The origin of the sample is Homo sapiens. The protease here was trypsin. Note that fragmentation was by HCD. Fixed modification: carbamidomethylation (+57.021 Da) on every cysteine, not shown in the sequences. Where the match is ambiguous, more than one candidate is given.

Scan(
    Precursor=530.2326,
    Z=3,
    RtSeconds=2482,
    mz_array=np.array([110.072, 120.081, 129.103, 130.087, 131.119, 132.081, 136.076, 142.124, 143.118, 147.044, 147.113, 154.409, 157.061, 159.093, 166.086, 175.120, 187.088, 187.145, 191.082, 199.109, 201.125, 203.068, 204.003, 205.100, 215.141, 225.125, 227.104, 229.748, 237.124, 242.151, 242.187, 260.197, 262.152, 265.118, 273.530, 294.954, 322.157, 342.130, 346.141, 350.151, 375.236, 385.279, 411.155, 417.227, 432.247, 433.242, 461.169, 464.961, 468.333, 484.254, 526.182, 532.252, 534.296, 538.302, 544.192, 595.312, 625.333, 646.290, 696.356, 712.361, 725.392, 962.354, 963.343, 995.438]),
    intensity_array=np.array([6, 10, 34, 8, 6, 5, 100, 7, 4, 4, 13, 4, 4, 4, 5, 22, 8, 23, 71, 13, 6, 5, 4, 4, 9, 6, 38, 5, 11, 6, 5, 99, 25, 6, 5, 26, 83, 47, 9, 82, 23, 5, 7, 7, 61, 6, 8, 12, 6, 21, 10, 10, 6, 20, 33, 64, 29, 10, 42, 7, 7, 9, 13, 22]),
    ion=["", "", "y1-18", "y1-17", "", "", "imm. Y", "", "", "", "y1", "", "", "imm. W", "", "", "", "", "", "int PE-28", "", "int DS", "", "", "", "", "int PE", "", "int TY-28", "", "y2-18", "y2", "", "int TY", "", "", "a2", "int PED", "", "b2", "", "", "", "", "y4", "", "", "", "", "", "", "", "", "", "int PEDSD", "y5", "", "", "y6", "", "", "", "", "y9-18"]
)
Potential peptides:
1. YWPEDSDTYGDIK: 0.99
Theoretical neutral mass: 1587.6729 Da
Explained intensity: 61%
Cleavages seen: 6 of 12
Source protein: Receptor-type tyrosine-protein phosphatase U (PTPRU, Q92729)
Residues: 1001-1013
Organism: Homo sapiens